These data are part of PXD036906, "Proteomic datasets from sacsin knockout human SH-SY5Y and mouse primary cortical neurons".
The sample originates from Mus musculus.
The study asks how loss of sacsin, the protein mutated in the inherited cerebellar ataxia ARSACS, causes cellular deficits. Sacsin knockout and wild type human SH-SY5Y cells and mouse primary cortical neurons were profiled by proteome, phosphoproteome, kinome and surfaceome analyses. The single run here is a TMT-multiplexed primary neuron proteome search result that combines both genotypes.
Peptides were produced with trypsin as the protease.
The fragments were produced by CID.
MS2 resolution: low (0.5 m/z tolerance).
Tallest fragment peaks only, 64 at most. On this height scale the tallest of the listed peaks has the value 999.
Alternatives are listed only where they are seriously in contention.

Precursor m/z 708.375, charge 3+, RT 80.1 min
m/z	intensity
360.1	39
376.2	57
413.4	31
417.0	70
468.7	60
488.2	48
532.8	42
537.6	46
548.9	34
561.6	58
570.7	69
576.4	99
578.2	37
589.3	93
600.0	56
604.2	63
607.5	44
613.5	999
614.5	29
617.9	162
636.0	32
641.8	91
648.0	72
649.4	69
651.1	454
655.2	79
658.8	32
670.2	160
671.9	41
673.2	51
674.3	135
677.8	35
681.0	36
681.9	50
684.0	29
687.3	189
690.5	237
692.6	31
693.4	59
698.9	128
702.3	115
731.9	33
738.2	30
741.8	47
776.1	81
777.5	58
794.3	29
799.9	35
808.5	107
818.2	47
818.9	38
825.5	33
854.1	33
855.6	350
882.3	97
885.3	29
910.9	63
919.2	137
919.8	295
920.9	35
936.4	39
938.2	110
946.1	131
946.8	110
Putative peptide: (+229.16)-LTESYIQLGLQC(+57.02)AGGAGR, 0.90
Matched intensity: 23% | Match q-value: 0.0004 | Protein: Plexin-D1 (Plxnd1, Q3UH93) | Position in protein: 336-353 | Taxon: Mus musculus | Order not fixed by the main ion series: L1-Y5, Q7-L8, G15-A16, G17-R18
Identified fragments: {"651.1": "y13++", "617.9": "b9++", "674.3": "b10++", "702.3": "prec-H2O+++", "946.8": "b16++", "589.3": "b8++", "776.1": "y8+", "648.0": "y7+", "417.0": "y5+", "488.2": "y6+", "360.1": "y4+", "936.4": "b6+"}